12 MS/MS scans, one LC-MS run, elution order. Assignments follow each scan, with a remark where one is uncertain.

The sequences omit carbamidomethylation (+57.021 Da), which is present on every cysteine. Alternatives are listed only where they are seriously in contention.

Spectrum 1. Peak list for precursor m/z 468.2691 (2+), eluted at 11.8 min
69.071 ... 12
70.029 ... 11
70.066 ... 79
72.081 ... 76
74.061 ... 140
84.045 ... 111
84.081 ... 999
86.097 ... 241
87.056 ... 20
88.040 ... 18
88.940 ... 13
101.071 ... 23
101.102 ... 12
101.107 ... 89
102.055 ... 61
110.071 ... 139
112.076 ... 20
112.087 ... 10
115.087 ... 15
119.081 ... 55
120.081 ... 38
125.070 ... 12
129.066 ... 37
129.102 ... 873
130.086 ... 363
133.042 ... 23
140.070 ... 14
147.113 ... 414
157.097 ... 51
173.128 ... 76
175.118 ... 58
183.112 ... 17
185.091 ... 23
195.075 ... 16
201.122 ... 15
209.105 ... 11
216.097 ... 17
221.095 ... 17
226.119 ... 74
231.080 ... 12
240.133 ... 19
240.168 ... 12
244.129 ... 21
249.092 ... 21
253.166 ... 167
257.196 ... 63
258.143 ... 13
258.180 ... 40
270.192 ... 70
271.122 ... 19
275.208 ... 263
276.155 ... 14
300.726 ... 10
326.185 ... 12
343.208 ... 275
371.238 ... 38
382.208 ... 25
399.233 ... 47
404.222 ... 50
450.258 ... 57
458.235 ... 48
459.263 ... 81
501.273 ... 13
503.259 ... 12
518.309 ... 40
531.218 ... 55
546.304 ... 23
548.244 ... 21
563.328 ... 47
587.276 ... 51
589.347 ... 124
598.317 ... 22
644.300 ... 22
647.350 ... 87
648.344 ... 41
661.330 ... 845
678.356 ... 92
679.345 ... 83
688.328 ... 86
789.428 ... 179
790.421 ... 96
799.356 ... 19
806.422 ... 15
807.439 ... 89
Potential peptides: {"IREFDKK": 0.65}
Fragment matches: immonium E-H2O (84.045); immonium K-NH3 (84.081); immonium L/I (86.097); immonium D (88.040); immonium K (101.107); immonium E (102.055); immonium R-NH3 (112.087); immonium F (120.081); y1-H2O (129.102); y1-NH3 (130.086); y1 (147.113); b2-NH3 (253.166); y2-H2O (257.196); y2-NH3 (258.180); b2 (270.192); y2 (275.208); a3 (371.238); b3-NH3 (382.208); b3 (399.233); parent-H2O++ (459.263); a4 (518.309); b4 (546.304); internal REFD (548.244); b5-NH3 (644.300); b5 (661.330); b6 (789.428)

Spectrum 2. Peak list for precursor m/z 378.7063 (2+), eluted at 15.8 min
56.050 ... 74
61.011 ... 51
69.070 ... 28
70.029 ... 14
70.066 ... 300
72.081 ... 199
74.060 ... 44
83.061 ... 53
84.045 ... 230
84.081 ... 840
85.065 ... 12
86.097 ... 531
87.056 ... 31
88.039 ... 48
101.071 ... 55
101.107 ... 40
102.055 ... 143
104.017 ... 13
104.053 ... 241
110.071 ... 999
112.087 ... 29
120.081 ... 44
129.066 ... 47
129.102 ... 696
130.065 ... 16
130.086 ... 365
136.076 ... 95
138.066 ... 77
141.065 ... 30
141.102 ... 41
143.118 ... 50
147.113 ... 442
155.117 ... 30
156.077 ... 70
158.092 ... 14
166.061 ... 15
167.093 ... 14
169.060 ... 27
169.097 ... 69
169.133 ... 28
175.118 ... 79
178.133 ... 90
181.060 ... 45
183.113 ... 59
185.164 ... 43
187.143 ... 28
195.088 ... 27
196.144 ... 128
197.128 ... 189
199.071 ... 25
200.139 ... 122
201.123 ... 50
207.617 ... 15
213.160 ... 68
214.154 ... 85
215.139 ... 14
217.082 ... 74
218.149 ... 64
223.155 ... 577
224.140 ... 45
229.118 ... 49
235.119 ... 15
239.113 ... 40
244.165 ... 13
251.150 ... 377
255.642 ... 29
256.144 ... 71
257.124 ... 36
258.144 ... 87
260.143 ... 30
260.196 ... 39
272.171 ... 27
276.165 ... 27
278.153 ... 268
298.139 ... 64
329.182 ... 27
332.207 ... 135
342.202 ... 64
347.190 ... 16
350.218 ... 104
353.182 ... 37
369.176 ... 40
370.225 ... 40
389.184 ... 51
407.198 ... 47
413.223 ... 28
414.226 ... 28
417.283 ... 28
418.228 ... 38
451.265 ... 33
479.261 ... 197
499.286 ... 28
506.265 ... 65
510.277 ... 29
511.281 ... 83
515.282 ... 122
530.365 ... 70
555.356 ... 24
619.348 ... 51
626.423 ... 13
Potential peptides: unknown

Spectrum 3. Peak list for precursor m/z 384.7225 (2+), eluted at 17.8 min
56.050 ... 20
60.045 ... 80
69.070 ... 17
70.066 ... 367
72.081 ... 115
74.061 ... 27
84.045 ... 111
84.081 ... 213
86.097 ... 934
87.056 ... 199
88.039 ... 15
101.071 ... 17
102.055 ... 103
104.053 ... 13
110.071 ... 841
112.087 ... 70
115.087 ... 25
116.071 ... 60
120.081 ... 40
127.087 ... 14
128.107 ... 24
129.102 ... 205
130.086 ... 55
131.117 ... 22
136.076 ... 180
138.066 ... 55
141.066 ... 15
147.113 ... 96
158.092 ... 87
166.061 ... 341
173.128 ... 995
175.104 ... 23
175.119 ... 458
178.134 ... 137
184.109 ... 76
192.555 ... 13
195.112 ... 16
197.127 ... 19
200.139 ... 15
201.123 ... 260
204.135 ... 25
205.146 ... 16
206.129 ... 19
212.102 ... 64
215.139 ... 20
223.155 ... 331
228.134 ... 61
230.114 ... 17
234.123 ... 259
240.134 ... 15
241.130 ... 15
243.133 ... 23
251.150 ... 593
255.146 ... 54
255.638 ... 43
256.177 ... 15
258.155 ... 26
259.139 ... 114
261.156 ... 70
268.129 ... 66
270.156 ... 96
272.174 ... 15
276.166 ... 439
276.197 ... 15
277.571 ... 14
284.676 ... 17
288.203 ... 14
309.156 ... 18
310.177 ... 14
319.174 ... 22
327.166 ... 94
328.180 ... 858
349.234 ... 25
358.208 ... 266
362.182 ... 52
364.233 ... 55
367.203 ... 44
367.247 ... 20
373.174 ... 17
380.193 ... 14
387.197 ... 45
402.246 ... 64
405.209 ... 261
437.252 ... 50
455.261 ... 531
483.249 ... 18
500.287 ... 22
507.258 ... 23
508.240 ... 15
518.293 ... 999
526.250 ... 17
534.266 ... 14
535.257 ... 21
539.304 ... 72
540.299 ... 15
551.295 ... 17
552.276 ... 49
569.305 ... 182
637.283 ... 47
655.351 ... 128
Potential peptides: unassigned

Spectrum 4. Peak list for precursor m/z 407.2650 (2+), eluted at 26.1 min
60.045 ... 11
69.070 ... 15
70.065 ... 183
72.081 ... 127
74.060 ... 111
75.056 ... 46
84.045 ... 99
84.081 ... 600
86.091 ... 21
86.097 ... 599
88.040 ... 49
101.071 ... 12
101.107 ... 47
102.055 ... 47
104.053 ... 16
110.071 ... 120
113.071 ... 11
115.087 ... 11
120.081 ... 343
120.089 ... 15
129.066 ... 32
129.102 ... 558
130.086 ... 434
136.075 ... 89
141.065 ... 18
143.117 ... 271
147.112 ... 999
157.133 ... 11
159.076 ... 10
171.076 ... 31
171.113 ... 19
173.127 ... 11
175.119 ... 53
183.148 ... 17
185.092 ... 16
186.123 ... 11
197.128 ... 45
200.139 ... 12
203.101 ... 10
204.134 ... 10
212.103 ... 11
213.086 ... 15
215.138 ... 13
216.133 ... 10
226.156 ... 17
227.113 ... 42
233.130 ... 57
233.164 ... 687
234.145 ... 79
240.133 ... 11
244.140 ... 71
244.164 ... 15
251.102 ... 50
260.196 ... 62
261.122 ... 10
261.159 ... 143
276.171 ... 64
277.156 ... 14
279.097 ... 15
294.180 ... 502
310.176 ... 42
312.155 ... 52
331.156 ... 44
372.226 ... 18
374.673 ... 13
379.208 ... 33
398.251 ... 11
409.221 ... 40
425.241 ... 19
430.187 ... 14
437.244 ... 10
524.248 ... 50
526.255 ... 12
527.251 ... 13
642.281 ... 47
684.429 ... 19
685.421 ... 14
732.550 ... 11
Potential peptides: unassigned

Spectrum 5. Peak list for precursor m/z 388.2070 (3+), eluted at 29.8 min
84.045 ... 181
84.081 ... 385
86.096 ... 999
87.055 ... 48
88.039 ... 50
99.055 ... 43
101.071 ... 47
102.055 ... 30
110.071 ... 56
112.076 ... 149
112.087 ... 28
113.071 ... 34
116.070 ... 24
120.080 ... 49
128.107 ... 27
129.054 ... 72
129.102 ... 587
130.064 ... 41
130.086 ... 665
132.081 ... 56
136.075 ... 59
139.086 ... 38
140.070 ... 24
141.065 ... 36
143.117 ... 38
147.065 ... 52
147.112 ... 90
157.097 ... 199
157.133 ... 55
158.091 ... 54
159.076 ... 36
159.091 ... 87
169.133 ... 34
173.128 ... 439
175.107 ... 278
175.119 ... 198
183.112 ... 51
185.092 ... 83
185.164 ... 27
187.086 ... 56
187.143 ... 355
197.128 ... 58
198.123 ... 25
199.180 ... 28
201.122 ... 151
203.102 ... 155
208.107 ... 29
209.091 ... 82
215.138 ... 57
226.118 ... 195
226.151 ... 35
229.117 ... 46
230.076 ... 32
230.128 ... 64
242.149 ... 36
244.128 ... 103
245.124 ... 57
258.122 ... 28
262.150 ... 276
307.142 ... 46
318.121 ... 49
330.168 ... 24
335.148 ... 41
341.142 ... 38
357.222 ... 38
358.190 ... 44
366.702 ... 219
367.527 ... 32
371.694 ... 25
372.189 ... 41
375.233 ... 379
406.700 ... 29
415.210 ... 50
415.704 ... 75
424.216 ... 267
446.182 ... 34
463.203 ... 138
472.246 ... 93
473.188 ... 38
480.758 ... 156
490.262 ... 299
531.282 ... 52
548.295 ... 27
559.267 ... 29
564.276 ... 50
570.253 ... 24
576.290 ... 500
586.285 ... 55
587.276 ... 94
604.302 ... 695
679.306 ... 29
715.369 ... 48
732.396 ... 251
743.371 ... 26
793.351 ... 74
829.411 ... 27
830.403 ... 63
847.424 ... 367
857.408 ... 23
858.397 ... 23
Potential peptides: not identified

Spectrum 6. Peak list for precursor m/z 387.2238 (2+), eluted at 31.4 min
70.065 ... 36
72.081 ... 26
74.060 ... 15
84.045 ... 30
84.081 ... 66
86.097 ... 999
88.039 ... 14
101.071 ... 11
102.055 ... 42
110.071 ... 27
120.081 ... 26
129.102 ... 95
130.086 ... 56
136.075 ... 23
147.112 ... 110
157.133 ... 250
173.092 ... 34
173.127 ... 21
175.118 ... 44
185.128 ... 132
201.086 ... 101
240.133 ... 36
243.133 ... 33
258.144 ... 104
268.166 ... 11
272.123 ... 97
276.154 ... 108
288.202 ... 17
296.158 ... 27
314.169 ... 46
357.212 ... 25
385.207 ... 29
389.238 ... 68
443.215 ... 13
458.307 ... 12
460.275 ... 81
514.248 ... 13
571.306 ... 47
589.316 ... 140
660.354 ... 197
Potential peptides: {"LAEALEK": 0.95}
Elemental formula: C34H60N8O12
Error: -0.0 ppm
Share of listed intensity explained: 90%
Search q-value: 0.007
Order not fixed by the main ion series: none
Fragment matches: immonium E-H2O (84.045); immonium K-NH3 (84.081); immonium L/I (86.097); immonium E (102.055); y1-H2O (129.102); y1-NH3 (130.086); y1 (147.112); a2 (157.133); internal AE-CO (173.092); b2 (185.128); internal AE (201.086); internal LE (243.133); y2-H2O (258.144); internal AEA (272.123); y2 (276.154); b3-H2O (296.158); b3 (314.169); a4 (357.212); b4 (385.207); y3 (389.238); internal EALE (443.215); y4 (460.275); y5-H2O (571.306); y5 (589.316); y6 (660.354)

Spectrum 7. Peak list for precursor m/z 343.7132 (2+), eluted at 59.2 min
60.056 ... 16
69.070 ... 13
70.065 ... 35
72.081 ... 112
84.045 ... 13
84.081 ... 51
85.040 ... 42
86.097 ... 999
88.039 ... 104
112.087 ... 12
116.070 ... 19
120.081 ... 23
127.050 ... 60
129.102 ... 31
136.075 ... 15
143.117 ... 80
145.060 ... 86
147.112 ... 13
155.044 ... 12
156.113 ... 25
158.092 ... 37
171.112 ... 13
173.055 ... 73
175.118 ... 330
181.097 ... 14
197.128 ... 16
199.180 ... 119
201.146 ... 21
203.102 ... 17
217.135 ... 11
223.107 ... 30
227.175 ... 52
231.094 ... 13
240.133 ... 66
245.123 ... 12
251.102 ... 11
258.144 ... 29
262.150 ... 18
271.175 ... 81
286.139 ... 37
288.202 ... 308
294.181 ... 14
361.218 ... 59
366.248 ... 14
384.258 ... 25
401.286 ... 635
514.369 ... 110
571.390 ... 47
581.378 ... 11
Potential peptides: no peptide assigned

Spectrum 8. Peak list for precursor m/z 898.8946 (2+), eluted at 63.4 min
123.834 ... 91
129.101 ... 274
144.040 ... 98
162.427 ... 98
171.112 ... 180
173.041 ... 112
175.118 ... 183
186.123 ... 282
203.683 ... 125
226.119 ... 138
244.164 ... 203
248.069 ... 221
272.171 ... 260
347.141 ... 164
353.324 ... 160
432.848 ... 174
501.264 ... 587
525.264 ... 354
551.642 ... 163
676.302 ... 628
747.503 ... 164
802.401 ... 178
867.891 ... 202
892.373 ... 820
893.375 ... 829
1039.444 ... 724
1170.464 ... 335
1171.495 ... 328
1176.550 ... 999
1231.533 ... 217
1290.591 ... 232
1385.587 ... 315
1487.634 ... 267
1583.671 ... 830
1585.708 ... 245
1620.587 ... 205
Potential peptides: {"NVPTSQMFSEGNGGESR": 0.90}
Elemental formula: C72H113N23O29S
Error: -2.7 ppm
Share of listed intensity explained: 43%
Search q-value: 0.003
Order not fixed by the main ion series: N1-V2, P3-T4, S5-Q6, S9-E10, G11-S16
Fragment matches: y1 (175.118); a2 (186.123); y7 (676.302); y9 (892.373); y9 isotope (893.375); y10 (1039.444); y11 (1170.464); y13 (1385.587); y15 (1583.671)

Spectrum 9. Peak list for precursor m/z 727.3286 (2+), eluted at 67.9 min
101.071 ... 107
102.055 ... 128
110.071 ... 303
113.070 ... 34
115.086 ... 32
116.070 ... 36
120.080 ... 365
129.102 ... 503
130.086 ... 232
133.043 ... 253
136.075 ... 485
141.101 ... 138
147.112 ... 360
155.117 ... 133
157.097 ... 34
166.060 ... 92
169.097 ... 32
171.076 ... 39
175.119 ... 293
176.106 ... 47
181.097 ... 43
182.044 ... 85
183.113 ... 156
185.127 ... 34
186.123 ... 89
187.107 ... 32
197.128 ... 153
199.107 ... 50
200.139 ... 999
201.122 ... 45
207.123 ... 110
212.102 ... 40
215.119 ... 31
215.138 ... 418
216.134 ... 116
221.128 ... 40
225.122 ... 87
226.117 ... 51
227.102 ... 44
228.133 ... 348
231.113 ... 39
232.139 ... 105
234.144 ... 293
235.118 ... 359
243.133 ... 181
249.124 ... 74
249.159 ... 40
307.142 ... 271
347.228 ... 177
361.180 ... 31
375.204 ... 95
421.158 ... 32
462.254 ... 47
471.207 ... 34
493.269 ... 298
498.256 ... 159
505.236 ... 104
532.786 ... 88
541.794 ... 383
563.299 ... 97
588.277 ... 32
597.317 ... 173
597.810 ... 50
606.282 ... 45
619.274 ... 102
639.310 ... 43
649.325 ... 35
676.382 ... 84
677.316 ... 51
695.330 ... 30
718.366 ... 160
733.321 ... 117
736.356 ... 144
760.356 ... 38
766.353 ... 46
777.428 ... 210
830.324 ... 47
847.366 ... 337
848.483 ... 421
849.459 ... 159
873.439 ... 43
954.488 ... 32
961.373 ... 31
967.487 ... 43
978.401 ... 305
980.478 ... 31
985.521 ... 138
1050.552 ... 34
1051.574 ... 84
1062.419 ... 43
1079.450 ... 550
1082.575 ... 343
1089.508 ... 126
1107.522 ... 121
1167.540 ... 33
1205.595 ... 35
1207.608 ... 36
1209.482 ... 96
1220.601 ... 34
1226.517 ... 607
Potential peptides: not identified

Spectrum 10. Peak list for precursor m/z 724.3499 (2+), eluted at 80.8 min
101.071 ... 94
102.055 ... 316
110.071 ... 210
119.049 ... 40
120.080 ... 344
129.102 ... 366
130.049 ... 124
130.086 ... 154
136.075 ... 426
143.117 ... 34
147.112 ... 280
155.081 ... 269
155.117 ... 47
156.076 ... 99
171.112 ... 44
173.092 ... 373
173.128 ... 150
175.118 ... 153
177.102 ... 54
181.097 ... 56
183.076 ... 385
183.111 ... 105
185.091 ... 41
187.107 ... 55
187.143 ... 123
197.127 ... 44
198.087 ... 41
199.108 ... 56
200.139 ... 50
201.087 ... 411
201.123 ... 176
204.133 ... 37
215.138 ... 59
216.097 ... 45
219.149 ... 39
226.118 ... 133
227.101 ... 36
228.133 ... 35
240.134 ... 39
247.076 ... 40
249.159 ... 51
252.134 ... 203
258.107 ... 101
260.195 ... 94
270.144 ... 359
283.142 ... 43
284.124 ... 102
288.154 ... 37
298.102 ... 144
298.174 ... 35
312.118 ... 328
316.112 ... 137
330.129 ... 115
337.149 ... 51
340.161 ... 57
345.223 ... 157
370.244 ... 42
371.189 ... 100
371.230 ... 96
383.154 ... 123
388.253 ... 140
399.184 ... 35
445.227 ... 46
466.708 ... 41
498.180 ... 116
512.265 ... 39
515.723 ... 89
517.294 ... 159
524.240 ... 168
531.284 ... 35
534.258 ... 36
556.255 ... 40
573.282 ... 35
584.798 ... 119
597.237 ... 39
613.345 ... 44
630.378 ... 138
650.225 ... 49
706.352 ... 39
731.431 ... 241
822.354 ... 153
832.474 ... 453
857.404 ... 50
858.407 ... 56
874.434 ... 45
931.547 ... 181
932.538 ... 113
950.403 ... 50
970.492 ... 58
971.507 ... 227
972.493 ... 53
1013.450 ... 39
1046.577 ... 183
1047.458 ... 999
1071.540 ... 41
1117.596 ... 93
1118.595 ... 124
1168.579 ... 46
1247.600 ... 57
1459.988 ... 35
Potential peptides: {"LSSIPQCMADAVR": 0.90}
Elemental formula: C59H102N18O20S2
Error: -7.4 ppm
Share of listed intensity explained: 23%
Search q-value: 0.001
Order not fixed by the main ion series: L1-S2, C7-M8, A9-D10, A11-V12
Fragment matches: immonium Q (101.071); a2 (173.128); y1 (175.118); b2-H2O (183.111); b2 (201.123); internal ADA (258.107); b3-H2O (270.144); b3 (288.154); internal SIP (298.174); y3 (345.223); y8-H2O++ (466.708); y9-NH3++ (515.723); y9++ (524.240); y5 (531.284); y7 (822.354); y8 (950.403); y9 (1047.458); y11 (1247.600)

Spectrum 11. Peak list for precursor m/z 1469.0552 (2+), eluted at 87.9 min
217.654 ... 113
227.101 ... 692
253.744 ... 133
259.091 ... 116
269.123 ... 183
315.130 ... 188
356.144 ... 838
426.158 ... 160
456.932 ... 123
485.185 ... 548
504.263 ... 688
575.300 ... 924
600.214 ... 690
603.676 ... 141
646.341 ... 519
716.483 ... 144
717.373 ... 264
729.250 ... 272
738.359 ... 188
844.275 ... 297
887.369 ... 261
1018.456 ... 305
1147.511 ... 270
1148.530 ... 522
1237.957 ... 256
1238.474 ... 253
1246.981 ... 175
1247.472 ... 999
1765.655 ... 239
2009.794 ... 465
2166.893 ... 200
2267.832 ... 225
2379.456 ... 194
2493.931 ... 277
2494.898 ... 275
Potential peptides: no peptide assigned

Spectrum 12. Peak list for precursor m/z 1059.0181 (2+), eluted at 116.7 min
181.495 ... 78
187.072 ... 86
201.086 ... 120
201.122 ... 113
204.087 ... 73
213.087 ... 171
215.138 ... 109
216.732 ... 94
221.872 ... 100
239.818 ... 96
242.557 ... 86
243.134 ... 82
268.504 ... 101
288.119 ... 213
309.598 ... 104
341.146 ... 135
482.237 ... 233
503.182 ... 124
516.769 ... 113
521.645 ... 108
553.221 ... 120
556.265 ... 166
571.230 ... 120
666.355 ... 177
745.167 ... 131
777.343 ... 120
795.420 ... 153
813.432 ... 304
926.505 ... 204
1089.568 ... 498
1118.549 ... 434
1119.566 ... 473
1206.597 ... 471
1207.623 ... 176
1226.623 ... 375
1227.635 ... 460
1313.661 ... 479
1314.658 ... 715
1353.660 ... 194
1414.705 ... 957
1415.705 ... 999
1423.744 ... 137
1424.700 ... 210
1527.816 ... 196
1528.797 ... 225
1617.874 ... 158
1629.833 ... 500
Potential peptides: no confident match

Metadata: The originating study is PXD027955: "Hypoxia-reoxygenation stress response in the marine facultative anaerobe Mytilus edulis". Source organism: Mytilus edulis. The study tests how isolated mitochondria of the blue mussel respond to acute hypoxia-reoxygenation stress (10 min anoxia then 15 min reoxygenation) compared with normoxic controls. Enriched mitochondrial phosphoproteins were analysed by label-free LC-MS/MS in five biological replicates per condition. Conditions of this sample: material: digestive gland mitochondria; extract: phosphoprotein enrichment; treatment: hypoxia-reoxygenation (10 min anoxia, 15 min reoxygenation). Peptides were generated by digestion with trypsin. What were the spectra measured on? Q Exactive.